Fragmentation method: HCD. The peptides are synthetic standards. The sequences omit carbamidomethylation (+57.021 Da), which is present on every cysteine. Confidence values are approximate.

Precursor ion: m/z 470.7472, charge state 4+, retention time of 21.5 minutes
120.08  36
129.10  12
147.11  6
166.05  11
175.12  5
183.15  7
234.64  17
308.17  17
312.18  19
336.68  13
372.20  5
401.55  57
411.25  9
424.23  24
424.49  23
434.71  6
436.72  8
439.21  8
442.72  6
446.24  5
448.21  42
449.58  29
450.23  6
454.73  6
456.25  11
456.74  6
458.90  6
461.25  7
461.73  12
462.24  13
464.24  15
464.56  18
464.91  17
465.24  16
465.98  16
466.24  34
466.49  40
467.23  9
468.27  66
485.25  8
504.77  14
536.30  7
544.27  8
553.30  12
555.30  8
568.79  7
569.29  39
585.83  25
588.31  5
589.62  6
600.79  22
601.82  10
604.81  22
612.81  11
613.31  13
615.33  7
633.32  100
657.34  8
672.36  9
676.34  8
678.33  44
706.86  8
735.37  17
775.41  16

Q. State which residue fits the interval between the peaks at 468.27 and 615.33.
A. With a residue mass of 147.07, phenylalanine (F) matches the gap of 147.06.

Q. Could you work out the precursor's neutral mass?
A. The m/z less the proton mass (1.00728), all multiplied by 4, is 1878.960 Da.

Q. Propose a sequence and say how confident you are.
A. ADTPRHPPPPAAGFGVHR
ID confidence: 99%

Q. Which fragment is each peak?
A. y(1)+ at 175.12; y(2)+ at 312.18; y(3)+ at 411.25; y(4)+ at 468.27; y(4)++ at 234.64; y(5)+ at 615.33; y(5)++ at 308.17; y(6)+ at 672.36; y(6)++ at 336.68; y(7)++ at 372.20; y(9)++ at 456.25; y(10)++ at 504.77; y(11)++ at 553.30; y(12)++ at 601.82; y(12)+++ at 401.55; y(16)++++ at 424.23; b(6)+ at 678.33; b(8)++ at 436.72; b(9)++ at 485.25; b(11)++ at 569.29; b(12)++ at 604.81; b(13)++ at 633.32; b(14)++ at 706.86; b(15)++ at 735.37; prec-H2O++++ at 466.24; prec-NH3++++ at 466.49; F immonium at 120.08; y(16)++++ iso1 at 424.49